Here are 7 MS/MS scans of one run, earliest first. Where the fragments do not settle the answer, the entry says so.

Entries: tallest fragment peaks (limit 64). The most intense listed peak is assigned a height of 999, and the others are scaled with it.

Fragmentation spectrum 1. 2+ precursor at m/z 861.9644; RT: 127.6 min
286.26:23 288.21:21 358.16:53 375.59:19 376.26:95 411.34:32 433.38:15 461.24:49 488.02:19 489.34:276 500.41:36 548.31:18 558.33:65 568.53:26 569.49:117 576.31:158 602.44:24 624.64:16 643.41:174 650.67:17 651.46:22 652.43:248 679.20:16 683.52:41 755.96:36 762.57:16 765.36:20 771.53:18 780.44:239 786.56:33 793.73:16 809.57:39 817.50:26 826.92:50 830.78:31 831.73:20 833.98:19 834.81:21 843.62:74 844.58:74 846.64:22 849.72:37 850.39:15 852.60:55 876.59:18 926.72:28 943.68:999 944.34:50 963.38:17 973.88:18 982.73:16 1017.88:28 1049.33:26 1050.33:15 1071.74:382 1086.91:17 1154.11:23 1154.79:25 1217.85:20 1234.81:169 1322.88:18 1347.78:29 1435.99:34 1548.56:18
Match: [Delta:H(2)C(2)]-VSYLYQPYNPAILR (confidence 0.90)
Assignments:
286.26 23 ?
288.21 21 y2
358.16 53 b3-H2O
375.59 19 ?
376.26 95 b3
411.34 32 ?
433.38 15 ?
461.24 49 ?
488.02 19 ?
489.34 276 b4
500.41 36 ?
548.31 18 ?
558.33 65 ?
568.53 26 ?
569.49 117 y5
576.31 158 ?
602.44 24 ?
624.64 16 ?
643.41 174 ?
650.67 17 ?
651.46 22 ?
652.43 248 b5
679.20 16 ?
683.52 41 y6
755.96 36 y12++
762.57 16 ?
765.36 20 ?
771.53 18 ?
780.44 239 b6
786.56 33 ?
793.73 16 ?
809.57 39 ?
817.50 26 ?
826.92 50 ?
830.78 31 ?
831.73 20 ?
833.98 19 ?
834.81 21 ?
843.62 74 ?
844.58 74 ?
846.64 22 y7
849.72 37 ?
850.39 15 ?
852.60 55 ?
876.59 18 ?
926.72 28 y8-NH3
943.68 999 y8
944.34 50 ?
963.38 17 ?
973.88 18 ?
982.73 16 ?
1017.88 28 ?
1049.33 26 ?
1050.33 15 ?
1071.74 382 y9
1086.91 17 ?
1154.11 23 ?
1154.79 25 b9
1217.85 20 y10-NH3
1234.81 169 y10
1322.88 18 ?
1347.78 29 y11
1435.99 34 b12
1548.56 18 ?

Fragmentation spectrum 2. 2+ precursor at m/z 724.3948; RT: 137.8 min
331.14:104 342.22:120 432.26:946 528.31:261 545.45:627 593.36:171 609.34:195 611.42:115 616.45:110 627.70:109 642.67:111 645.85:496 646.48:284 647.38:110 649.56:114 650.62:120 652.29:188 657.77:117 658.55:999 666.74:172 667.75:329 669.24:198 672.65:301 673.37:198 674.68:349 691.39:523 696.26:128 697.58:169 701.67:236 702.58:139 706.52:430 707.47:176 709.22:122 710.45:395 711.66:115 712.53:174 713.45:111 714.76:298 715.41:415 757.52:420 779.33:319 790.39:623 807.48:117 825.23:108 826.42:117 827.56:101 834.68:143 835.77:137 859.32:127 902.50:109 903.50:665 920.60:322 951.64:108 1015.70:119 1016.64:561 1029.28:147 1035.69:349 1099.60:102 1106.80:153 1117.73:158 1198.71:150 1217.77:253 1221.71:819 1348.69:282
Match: [Delta:H(2)C(2)]-TVDADYVLITVGR (confidence 0.90)
Assignments:
331.14 104 y3
342.22 120 b3
432.26 946 y4
528.31 261 b5
545.45 627 y5
593.36 171 ?
609.34 195 ?
611.42 115 y11++
616.45 110 ?
627.70 109 ?
642.67 111 ?
645.85 496 ?
646.48 284 ?
647.38 110 ?
649.56 114 ?
650.62 120 ?
652.29 188 ?
657.77 117 ?
658.55 999 y6
666.74 172 ?
667.75 329 ?
669.24 198 ?
672.65 301 ?
673.37 198 b6-H2O
674.68 349 ?
691.39 523 b6
696.26 128 ?
697.58 169 ?
701.67 236 ?
702.58 139 ?
706.52 430 ?
707.47 176 ?
709.22 122 ?
710.45 395 ?
711.66 115 ?
712.53 174 ?
713.45 111 ?
714.76 298 ?
715.41 415 precursor-H2O++
757.52 420 y7
779.33 319 ?
790.39 623 b7
807.48 117 ?
825.23 108 ?
826.42 117 ?
827.56 101 ?
834.68 143 ?
835.77 137 ?
859.32 127 ?
902.50 109 ?
903.50 665 b8
920.60 322 y8
951.64 108 ?
1015.70 119 ?
1016.64 561 b9
1029.28 147 ?
1035.69 349 y9
1099.60 102 b10-H2O
1106.80 153 y10
1117.73 158 b10
1198.71 150 b11-H2O
1217.77 253 ?
1221.71 819 y11
1348.69 282 ?

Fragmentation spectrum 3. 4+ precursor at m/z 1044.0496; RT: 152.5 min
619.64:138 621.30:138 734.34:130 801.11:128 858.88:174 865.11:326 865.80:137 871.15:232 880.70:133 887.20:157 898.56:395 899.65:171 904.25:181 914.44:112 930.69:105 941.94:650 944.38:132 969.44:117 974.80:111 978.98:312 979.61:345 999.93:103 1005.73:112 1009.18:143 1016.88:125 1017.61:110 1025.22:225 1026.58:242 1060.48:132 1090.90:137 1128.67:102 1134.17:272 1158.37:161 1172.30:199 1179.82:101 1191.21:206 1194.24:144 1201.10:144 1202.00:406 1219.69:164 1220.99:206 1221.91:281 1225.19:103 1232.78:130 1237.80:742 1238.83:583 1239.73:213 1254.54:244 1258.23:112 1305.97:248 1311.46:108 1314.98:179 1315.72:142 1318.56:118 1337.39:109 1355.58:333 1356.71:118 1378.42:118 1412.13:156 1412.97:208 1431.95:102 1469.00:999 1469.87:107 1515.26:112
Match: LVEALTEIAQQMSEQDVTHQQ[Deamidated]TEVLLPEIPLLAMTPR (confidence 0.15); alternatively LVEALTEIAQQMSEQDVTHQQTEVLLPEIPLLAMTPR at M+1 (confidence 0.15); alternatively LVEALTEIAQQMSEQDVTHQ[Deamidated]QTEVLLPEIPLLAMTPR (confidence 0.10); alternatively LVEALTEIAQQMSEQ[Deamidated]DVTHQQTEVLLPEIPLLAMTPR (confidence 0.10)
Assignments under the best match:
619.64 138 ?
621.30 138 ?
734.34 130 ?
801.11 128 ?
858.88 174 ?
865.11 326 ?
865.80 137 ?
871.15 232 ?
880.70 133 ?
887.20 157 ?
898.56 395 y8
899.65 171 y8 isotope
904.25 181 ?
914.44 112 ?
930.69 105 ?
941.94 650 ?
944.38 132 ?
969.44 117 ?
974.80 111 ?
978.98 312 ?
979.61 345 ?
999.93 103 ?
1005.73 112 ?
1009.18 143 ?
1016.88 125 ?
1017.61 110 ?
1025.22 225 ?
1026.58 242 ?
1060.48 132 ?
1090.90 137 ?
1128.67 102 ?
1134.17 272 ?
1158.37 161 ?
1172.30 199 ?
1179.82 101 ?
1191.21 206 b21++
1194.24 144 y21++
1201.10 144 ?
1202.00 406 ?
1219.69 164 y11-H2O
1220.99 206 ?
1221.91 281 ?
1225.19 103 ?
1232.78 130 b22-H2O++
1237.80 742 y11
1238.83 583 y11 isotope
1239.73 213 ?
1254.54 244 y33+++
1258.23 112 ?
1305.97 248 ?
1311.46 108 ?
1314.98 179 ?
1315.72 142 y23++
1318.56 118 ?
1337.39 109 ?
1355.58 333 b24++
1356.71 118 ?
1378.42 118 ?
1412.13 156 b25++
1412.97 208 ?
1431.95 102 ?
1469.00 999 b26++
1469.87 107 ?
1515.26 112 ?

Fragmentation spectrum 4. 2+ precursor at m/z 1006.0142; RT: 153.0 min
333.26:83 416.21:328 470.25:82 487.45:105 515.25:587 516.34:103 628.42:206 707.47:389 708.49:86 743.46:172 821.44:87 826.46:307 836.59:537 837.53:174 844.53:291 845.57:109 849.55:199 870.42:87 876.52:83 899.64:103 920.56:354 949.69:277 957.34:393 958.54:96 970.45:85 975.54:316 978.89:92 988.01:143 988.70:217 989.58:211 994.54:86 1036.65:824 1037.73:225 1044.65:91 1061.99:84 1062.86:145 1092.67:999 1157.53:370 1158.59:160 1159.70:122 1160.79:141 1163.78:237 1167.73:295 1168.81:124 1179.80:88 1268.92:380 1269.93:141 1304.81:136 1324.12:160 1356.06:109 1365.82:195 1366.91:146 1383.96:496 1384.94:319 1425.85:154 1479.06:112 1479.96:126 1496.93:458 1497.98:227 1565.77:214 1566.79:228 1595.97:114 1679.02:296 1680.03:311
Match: [Delta:H(2)C(2)]-FGGQVLDTMSIENFISVK (confidence 0.85)
Assignments:
333.26 83 y3
416.21 328 b4
470.25 82 ?
487.45 105 a5
515.25 587 b5
516.34 103 b5 isotope
628.42 206 b6
707.47 389 y6
708.49 86 y6 isotope
743.46 172 b7
821.44 87 ?
826.46 307 b8-H2O
836.59 537 y7
837.53 174 y7 isotope
844.53 291 b8
845.57 109 b8 isotope
849.55 199 ?
870.42 87 ?
876.52 83 ?
899.64 103 ?
920.56 354 ?
949.69 277 y8
957.34 393 ?
958.54 96 ?
970.45 85 ?
975.54 316 b9
978.89 92 ?
988.01 143 ?
988.70 217 ?
989.58 211 ?
994.54 86 ?
1036.65 824 y9
1037.73 225 y9 isotope
1044.65 91 b10-H2O
1061.99 84 ?
1062.86 145 ?
1092.67 999 ?
1157.53 370 ?
1158.59 160 ?
1159.70 122 ?
1160.79 141 ?
1163.78 237 ?
1167.73 295 y10
1168.81 124 y10 isotope
1179.80 88 ?
1268.92 380 y11
1269.93 141 y11 isotope
1304.81 136 b12
1324.12 160 ?
1356.06 109 ?
1365.82 195 y12-H2O
1366.91 146 y12-H2O isotope
1383.96 496 y12
1384.94 319 y12 isotope
1425.85 154 ?
1479.06 112 ?
1479.96 126 ?
1496.93 458 y13
1497.98 227 y13 isotope
1565.77 214 b14
1566.79 228 b14 isotope
1595.97 114 y14
1679.02 296 b15
1680.03 311 b15 isotope

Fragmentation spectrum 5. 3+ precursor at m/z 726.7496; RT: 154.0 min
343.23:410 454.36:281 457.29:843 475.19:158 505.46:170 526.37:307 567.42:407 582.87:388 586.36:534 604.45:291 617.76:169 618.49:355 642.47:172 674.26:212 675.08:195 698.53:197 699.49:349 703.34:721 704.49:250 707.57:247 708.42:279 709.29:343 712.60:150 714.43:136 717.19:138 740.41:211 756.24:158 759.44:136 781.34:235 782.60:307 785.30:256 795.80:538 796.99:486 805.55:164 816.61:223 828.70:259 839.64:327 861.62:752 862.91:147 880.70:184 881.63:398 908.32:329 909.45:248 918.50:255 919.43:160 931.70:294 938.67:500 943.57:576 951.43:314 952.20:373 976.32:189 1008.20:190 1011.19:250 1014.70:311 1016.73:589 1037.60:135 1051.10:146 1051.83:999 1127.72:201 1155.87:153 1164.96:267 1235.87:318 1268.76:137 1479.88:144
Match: [Carbamidomethyl]-IGLILGSGLGILADEIENPVK (confidence 0.65)
Assignments:
343.23 410 y3
454.36 281 b4
457.29 843 y4
475.19 158 ?
505.46 170 ?
526.37 307 b11++
567.42 407 b5
582.87 388 b12++
586.36 534 y5
604.45 291 ?
617.76 169 ?
618.49 355 b13++
642.47 172 ?
674.26 212 ?
675.08 195 ?
698.53 197 ?
699.49 349 y6
703.34 721 ?
704.49 250 ?
707.57 247 ?
708.42 279 ?
709.29 343 ?
712.60 150 ?
714.43 136 ?
717.19 138 ?
740.41 211 b15++
756.24 158 ?
759.44 136 ?
781.34 235 ?
782.60 307 ?
785.30 256 ?
795.80 538 ?
796.99 486 ?
805.55 164 ?
816.61 223 ?
828.70 259 ?
839.64 327 ?
861.62 752 b17++
862.91 147 y17++
880.70 184 ?
881.63 398 b9
908.32 329 ?
909.45 248 ?
918.50 255 b18++
919.43 160 ?
931.70 294 ?
938.67 500 b10
943.57 576 y8
951.43 314 ?
952.20 373 ?
976.32 189 y19++
1008.20 190 ?
1011.19 250 ?
1014.70 311 y9
1016.73 589 b20++
1037.60 135 ?
1051.10 146 ?
1051.83 999 b11
1127.72 201 y10
1155.87 153 ?
1164.96 267 b12
1235.87 318 b13
1268.76 137 ?
1479.88 144 b15

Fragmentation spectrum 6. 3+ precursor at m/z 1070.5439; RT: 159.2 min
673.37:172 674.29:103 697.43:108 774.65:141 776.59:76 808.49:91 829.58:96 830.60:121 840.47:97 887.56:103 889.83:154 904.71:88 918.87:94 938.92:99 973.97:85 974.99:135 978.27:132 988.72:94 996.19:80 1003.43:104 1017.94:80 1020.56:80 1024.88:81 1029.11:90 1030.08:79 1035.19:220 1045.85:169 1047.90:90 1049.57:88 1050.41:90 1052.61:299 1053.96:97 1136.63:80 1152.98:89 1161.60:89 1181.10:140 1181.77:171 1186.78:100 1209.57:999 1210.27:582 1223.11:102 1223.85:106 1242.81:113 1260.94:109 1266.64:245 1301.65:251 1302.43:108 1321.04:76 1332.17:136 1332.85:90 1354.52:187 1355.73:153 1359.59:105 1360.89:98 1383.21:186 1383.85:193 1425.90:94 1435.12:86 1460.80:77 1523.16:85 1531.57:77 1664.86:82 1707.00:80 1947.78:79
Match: MIAQ[Deamidated]YAIGGQEGLLVLGTDHAAEAVTGFFTK (confidence 0.35); alternatively MIAQYAIGGQ[Deamidated]EGLLVLGTDHAAEAVTGFFTK (confidence 0.20); alternatively MIAQYAIGGQEGLLVLGTDHAAEAVTGFFTK at M+1 (confidence 0.20)
Assignments under the best match:
673.37 172 ?
674.29 103 ?
697.43 108 y13++
774.65 141 ?
776.59 76 y15++
808.49 91 ?
829.58 96 ?
830.60 121 ?
840.47 97 ?
887.56 103 ?
889.83 154 ?
904.71 88 ?
918.87 94 ?
938.92 99 y18++
973.97 85 ?
974.99 135 ?
978.27 132 ?
988.72 94 ?
996.19 80 ?
1003.43 104 ?
1017.94 80 ?
1020.56 80 ?
1024.88 81 ?
1029.11 90 ?
1030.08 79 ?
1035.19 220 b20++
1045.85 169 ?
1047.90 90 ?
1049.57 88 ?
1050.41 90 ?
1052.61 299 y10-H2O
1053.96 97 ?
1136.63 80 ?
1152.98 89 y22++
1161.60 89 b23-H2O++
1181.10 140 y23++
1181.77 171 ?
1186.78 100 ?
1209.57 999 y24++
1210.27 582 ?
1223.11 102 ?
1223.85 106 ?
1242.81 113 ?
1260.94 109 ?
1266.64 245 y25++
1301.65 251 y26++
1302.43 108 ?
1321.04 76 ?
1332.17 136 ?
1332.85 90 ?
1354.52 187 ?
1355.73 153 ?
1359.59 105 ?
1360.89 98 ?
1383.21 186 y27++
1383.85 193 ?
1425.90 94 ?
1435.12 86 ?
1460.80 77 ?
1523.16 85 ?
1531.57 77 ?
1664.86 82 y16
1707.00 80 ?
1947.78 79 ?

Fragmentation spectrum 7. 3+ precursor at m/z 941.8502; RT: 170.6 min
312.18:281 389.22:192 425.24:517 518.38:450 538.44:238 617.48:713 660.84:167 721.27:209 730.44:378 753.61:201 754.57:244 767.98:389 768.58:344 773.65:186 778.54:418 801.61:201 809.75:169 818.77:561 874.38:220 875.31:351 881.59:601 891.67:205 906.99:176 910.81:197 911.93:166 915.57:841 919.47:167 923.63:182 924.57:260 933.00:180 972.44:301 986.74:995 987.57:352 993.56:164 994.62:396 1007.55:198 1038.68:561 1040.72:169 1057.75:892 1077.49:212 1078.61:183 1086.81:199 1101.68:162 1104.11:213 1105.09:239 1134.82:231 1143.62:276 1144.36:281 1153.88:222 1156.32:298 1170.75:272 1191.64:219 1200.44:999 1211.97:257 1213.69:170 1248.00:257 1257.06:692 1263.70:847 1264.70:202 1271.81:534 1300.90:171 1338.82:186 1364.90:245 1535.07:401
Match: [Delta:H(2)C(2)]-TAILIDDIIDTAGTITLAANALVENGAK (confidence 0.90)
Assignments:
312.18 281 b3
389.22 192 y4
425.24 517 b4
518.38 450 y5
538.44 238 b5
617.48 713 y6
660.84 167 ?
721.27 209 ?
730.44 378 y7
753.61 201 ?
754.57 244 ?
767.98 389 b15-H2O++
768.58 344 b7
773.65 186 ?
778.54 418 ?
801.61 201 y8
809.75 169 ?
818.77 561 b16-H2O++
874.38 220 ?
875.31 351 b17-H2O++
881.59 601 b8
891.67 205 ?
906.99 176 ?
910.81 197 b18-H2O++
911.93 166 ?
915.57 841 y9
919.47 167 b18++
923.63 182 ?
924.57 260 ?
933.00 180 ?
972.44 301 y20++
986.74 995 y10
987.57 352 y10 isotope
993.56 164 ?
994.62 396 b9
1007.55 198 ?
1038.68 561 b21-H2O++
1040.72 169 y11-NH3
1057.75 892 y11
1077.49 212 ?
1078.61 183 ?
1086.81 199 ?
1101.68 162 ?
1104.11 213 b22++
1105.09 239 ?
1134.82 231 y23-H2O++
1143.62 276 y23++
1144.36 281 ?
1153.88 222 b23++
1156.32 298 ?
1170.75 272 y12
1191.64 219 ?
1200.44 999 y24++
1211.97 257 ?
1213.69 170 ?
1248.00 257 y25-H2O++
1257.06 692 y25++
1263.70 847 b12-H2O
1264.70 202 b12-H2O isotope
1271.81 534 y13
1300.90 171 ?
1338.82 186 b13
1364.90 245 ?
1535.07 401 ?

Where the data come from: The sample originates from Bacillus subtilis subsp. subtilis str. 168. Sample details: strain: 168 trp+; material: cells; extract: trypsin digest; method: LTQ Orbitrap Elite, CID. Digestion protease: trypsin. Fragmentation method: CID. Fragment m/z values are accurate only to about 0.5.